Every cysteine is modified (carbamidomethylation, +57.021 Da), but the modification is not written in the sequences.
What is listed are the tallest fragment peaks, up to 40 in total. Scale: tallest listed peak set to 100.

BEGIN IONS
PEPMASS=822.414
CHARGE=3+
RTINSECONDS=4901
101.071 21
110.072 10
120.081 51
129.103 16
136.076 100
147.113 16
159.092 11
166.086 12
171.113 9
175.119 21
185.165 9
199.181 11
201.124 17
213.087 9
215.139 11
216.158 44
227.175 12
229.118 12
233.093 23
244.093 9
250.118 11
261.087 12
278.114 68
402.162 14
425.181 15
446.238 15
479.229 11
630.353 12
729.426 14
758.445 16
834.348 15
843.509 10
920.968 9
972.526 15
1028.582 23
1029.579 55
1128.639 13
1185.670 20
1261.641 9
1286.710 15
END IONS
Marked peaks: 101.071 imm(Q), 110.072 imm(H), 120.081 imm(F), 136.076 imm(Y), 166.086 y1, 250.118 a2, 261.087 b2-17, 278.114 b2, 425.181 b3, 920.968 y16^2, 1261.641 y11
Best match: YNFVTPLTHMVVTKPEGQEQF (90%)
Modified residues: none
Calculated monoisotopic mass: 2464.2097 Da
Explained intensity: 40%
Bond coverage: 5 of 20
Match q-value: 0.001
Species: Mus musculus
Neutral mass: 2464.220 Da
Termini: one end was not made by the enzyme

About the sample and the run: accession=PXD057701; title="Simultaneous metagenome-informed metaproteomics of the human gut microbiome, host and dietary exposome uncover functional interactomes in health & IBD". Species listed for the study: Homo sapiens and Mus musculus. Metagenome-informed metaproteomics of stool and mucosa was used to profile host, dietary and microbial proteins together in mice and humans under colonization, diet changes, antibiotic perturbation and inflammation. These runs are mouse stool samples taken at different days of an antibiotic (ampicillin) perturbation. The protein sample was treated with trypsin for digestion. Dissociation method: HCD.